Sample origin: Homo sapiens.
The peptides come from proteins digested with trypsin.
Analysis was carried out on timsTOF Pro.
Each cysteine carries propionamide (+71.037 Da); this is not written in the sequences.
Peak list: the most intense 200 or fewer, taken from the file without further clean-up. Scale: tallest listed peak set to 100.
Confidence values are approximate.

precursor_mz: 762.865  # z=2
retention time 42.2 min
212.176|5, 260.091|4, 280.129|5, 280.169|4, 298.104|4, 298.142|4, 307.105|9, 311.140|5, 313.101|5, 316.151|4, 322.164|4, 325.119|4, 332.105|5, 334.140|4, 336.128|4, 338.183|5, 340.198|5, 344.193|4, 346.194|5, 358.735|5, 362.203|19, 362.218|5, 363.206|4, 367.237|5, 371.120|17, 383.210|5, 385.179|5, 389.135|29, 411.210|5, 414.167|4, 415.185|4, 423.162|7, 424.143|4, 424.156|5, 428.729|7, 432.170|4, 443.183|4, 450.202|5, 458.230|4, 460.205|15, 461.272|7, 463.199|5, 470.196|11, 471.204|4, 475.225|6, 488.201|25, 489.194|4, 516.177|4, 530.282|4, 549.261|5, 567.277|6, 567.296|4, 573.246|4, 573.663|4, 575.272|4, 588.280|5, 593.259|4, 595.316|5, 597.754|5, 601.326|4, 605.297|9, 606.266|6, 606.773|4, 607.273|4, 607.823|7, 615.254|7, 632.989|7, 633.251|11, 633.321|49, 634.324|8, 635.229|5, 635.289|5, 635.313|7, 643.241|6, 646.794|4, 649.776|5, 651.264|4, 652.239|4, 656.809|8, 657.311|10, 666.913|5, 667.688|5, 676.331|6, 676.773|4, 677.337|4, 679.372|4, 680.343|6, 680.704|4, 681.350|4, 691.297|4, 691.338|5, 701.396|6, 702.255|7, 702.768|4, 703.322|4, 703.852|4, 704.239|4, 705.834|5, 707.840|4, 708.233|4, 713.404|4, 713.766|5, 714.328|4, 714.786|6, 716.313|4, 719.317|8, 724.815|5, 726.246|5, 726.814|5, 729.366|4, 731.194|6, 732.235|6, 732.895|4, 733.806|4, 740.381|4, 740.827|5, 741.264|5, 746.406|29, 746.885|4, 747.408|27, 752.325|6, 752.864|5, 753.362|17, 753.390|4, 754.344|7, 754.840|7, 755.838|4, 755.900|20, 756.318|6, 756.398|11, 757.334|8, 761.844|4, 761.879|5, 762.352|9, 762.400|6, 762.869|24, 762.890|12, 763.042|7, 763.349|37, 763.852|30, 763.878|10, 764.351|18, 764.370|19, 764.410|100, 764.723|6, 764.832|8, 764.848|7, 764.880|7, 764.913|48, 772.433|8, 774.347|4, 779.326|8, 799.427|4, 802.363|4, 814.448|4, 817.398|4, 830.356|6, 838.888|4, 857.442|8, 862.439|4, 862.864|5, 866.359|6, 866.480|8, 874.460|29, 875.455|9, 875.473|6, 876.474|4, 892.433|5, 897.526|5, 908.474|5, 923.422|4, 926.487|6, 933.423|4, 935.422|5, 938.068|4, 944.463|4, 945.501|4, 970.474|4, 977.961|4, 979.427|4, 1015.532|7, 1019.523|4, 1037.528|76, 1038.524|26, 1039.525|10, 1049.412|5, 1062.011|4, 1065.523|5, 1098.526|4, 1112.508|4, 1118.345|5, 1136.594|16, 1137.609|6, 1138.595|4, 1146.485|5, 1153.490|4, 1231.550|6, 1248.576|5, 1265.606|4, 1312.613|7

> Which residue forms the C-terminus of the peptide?
Lysine, written K.

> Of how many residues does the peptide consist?
The peptide has 14 residues.

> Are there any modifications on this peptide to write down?
Modifications to report: none.

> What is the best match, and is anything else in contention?
GDSEVYQLGDVSQK
Est. probability: 99%
Also possible: none close

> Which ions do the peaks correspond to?
362.203	y3+
461.272	y4+
633.321	y6+
746.406	y7+
874.460	y8+
1037.528	y9+
1136.594	y10+
260.091	b3+
389.135	b4+
488.201	b5+
651.264	b6+
779.326	b7+
344.193	y3-H2O+
857.442	y8-NH3+
428.729	y8-H2O++
1019.523	y9-H2O+
371.120	b4-H2O+
470.196	b5-H2O+
633.251	b6-H2O+
1146.485	b11-NH3+
460.205	a5+
754.344	prec-NH3++
762.869	prec++
298.142	internal SEV-H2O
316.151	internal SEV
363.206	y3+ 13C
634.324	y6+ 13C
747.408	y7+ 13C
754.840	prec-NH3++ 13C
875.455	y8+ 13C
1038.524	y9+ 13C
1039.525	y9+ 13C2

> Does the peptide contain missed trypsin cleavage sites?
No missed sites.